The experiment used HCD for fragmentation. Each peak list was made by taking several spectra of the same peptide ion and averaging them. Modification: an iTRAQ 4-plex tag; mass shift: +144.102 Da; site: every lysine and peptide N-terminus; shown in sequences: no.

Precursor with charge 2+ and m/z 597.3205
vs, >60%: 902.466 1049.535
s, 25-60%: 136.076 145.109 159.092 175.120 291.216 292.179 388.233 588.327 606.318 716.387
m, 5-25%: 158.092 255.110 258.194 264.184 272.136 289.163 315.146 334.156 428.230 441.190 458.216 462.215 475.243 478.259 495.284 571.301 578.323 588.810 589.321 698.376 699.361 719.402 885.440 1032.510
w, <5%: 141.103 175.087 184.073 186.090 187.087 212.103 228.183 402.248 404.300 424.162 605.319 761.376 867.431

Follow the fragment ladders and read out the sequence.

Converting the precursor at m/z 597.3205 (2+) to neutral mass gives 1192.626 Da.

y ions: C-terminus first, starting mass water plus a proton (19.018):
y1 175.120: +156.102 = R
y2 289.163: +114.043 = N
y3 475.243: +186.080 = W
y4 588.327: +113.084 = L/I
y5 716.387: +128.060 = Q
y6 902.466: +186.079 = W
From the last y ion to the whole peptide (MH+): 291.17 = F with the terminal +144.10

b series, read from the N-terminus, beginning at a proton (1.007):
b1 292.179: +291.172 = F with the terminal +144.10
b2 478.259: +186.080 = W
b3 606.318: +128.059 = Q
b4 719.402: +113.084 = L/I
Remainder from the last b ion to MH+ minus water: 456.22 = a gap of unknown composition

The assignment is FWQLWNR, and calculation gives its mass as 1192.626 Da. The mass differences alone cannot distinguish L from I.

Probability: 99%
Annotated peaks:
- tag ion, 145.109
- y1-NH3, 158.092
- imm(W), 159.092
- y1, 175.120
- a1, 264.184
- y2-NH3, 272.136
- y2, 289.163
- b1, 292.179
- internal-WQ, 315.146
- internal-WQL, 428.230
- y3-NH3, 458.216
- y3, 475.243
- b2, 478.259
- y4-NH3, 571.301
- a3, 578.323
- y4, 588.327
- prec-NH3++, 588.810
- prec-NH3++ isotope, 589.321
- b3, 606.318
- y5-NH3, 699.361
- y5, 716.387
- b4, 719.402
- y6-NH3, 885.440
- y6, 902.466